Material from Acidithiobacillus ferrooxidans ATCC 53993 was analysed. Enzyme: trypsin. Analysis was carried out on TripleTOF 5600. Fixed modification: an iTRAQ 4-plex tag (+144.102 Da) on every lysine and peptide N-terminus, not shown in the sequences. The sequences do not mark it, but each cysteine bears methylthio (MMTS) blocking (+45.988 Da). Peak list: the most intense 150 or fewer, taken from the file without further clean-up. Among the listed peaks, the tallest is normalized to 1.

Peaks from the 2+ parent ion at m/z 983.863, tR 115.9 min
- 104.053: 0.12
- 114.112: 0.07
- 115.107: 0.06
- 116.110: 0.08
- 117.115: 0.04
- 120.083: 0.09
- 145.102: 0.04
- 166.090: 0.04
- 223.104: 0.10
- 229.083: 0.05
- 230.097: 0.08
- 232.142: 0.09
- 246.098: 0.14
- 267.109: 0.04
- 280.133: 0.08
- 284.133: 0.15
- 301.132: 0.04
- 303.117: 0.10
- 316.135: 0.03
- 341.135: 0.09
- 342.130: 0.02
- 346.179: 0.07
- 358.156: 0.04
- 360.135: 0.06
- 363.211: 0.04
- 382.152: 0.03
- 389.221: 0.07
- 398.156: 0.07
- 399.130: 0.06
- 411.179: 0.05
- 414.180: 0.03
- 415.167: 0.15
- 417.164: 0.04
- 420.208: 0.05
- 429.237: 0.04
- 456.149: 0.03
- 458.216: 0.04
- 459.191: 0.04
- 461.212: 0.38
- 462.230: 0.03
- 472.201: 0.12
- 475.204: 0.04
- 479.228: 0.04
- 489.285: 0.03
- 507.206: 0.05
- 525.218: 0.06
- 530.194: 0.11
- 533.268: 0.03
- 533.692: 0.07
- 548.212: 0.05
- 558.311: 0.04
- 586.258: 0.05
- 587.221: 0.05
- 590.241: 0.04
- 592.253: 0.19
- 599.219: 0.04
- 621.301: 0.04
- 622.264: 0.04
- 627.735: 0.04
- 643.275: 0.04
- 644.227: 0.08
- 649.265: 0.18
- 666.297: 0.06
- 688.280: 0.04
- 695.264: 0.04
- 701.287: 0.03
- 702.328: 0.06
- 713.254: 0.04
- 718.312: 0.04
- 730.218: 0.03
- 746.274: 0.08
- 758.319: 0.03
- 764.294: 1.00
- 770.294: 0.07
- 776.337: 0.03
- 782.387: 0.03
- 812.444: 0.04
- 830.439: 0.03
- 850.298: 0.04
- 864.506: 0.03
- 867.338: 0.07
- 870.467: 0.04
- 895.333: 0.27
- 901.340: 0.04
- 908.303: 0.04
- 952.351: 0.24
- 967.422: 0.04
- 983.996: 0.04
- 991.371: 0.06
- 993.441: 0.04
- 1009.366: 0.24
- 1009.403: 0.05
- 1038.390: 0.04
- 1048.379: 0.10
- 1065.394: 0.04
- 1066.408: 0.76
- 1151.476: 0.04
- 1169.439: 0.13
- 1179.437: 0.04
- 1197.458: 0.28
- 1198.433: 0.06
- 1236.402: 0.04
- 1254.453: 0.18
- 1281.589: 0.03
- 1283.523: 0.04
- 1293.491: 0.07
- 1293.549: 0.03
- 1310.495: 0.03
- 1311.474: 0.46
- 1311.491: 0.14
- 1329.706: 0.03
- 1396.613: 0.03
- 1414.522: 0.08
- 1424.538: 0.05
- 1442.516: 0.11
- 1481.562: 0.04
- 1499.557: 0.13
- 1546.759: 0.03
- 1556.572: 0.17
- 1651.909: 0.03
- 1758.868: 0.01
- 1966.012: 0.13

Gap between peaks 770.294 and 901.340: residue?
Peak-to-peak difference 131.046; matches methionine (M), residue mass 131.040.

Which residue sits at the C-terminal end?
F (phenylalanine).

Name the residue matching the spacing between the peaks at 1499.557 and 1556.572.
Observed 57.015, residue mass 57.021, matched to glycine (G).

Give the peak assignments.
- immonium M, 104.05
- reporter ion, 114.11
- reporter ion, 115.11
- reporter ion, 116.11
- reporter ion, 117.12
- immonium F, 120.08
- y2, 223.10
- b1, 232.14
- y3, 280.13
- b3, 346.18
- b4, 461.21
- y6, 525.22
- b5, 592.25
- b6, 649.27
- b7, 764.29
- y9, 770.29
- b8, 895.33
- y10, 901.34
- b9, 952.35
- b10-H2O, 991.37
- b10, 1009.37
- b11-H2O, 1048.38
- b11, 1066.41
- b12-H2O, 1179.44
- b12, 1197.46
- b13, 1254.45
- b14-H2O, 1293.49
- b14, 1311.49
- b15-H2O, 1424.54
- b15, 1442.52
- b16-H2O, 1481.56
- b16, 1499.56
- b17, 1556.57

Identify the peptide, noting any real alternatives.
SGGDMGDMGGGMGGMGGMGGF
Match confidence: secure

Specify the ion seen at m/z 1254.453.
At m/z 1254.453: b13, corresponding to the first 13 residues (SGGDMGDMGGGMG), charge 1+.

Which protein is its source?
Chaperonin GroEL (groEL, B5EN19), residues 531 to 551.